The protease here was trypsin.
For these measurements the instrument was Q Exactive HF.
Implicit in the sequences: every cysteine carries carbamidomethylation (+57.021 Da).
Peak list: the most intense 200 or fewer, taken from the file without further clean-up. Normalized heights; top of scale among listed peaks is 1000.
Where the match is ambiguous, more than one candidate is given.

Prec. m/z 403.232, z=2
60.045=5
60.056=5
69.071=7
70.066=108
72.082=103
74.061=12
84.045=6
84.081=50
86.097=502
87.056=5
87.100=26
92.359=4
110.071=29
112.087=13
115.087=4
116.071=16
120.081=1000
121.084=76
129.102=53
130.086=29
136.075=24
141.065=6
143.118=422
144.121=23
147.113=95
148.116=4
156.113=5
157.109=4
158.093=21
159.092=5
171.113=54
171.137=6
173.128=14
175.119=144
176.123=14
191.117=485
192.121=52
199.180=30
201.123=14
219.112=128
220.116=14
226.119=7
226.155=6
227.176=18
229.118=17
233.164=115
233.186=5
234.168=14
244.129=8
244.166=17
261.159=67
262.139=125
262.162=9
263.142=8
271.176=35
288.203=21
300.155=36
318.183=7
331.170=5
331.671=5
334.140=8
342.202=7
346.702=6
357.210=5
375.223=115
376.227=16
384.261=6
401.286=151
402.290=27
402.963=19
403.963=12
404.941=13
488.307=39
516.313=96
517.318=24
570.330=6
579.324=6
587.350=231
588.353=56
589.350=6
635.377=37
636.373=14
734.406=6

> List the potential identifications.
AFADLLR
Confidence: 0.98

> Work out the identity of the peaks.
86.10 (immonium L/I), 87.10 (immonium L/I 13C), 112.09 (immonium R-NH3), 120.08 (immonium F), 121.08 (immonium F 13C), 157.11 (y1-H2O), 158.09 (y1-NH3), 175.12 (y1), 176.12 (y1 13C), 191.12 (a2), 192.12 (a2 13C), 199.18 (internal LL-CO), 201.12 (internal DL-CO), 219.11 (b2), 220.12 (b2 13C), 227.18 (internal LL), 229.12 (internal DL), 271.18 (y2-NH3), 288.20 (y2), 300.16 (internal ADL), 334.14 (internal FAD), 342.20 (internal DLL), 384.26 (y3-NH3), 401.29 (y3), 402.29 (y3 13C), 516.31 (y4), 517.32 (y4 13C), 587.35 (y5), 588.35 (y5 13C)

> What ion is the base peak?
For m/z 120.081, the assignment is immonium F: the immonium ion of phenylalanine.

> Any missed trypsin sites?
The peptide contains none.

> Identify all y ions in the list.
y1, y2, y3, y4 and y5.